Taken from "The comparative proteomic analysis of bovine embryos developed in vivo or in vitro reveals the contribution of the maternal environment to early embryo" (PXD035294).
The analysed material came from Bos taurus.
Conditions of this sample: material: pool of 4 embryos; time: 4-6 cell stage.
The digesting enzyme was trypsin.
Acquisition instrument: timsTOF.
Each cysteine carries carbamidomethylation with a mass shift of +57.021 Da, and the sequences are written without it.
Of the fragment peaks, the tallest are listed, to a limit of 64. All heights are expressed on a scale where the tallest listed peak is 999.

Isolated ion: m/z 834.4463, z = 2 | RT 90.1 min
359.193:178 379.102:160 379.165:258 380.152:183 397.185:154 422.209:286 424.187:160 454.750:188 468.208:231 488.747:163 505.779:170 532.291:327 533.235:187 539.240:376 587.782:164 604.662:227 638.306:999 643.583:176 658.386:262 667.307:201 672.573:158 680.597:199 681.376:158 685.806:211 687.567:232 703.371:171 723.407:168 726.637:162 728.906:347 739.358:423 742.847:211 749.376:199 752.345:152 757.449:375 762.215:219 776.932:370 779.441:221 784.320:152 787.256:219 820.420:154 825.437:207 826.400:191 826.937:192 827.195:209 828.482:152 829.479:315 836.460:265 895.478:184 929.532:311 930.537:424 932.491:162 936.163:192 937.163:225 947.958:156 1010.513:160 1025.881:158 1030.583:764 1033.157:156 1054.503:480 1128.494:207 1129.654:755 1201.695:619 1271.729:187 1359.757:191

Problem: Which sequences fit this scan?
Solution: DPPSAAVTTAVQELLR (almost certain)

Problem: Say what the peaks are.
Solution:
658.386: y5
757.449: y6 +V
828.482: y7 +A
929.532: y8 +T
1030.583: y9 +T
1129.654: y10 +V
1271.729: y12 +AA
776.932: y15^2 +PPS
468.208: b5
539.240: b6 +A
638.306: b7 +V
739.358: b8 +T
1010.513: b11 +TAV
379.165: b4-18
825.437: precursor-18^2

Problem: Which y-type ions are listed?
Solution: y5, y6, y7, y8, y9, y10, y12 and y15.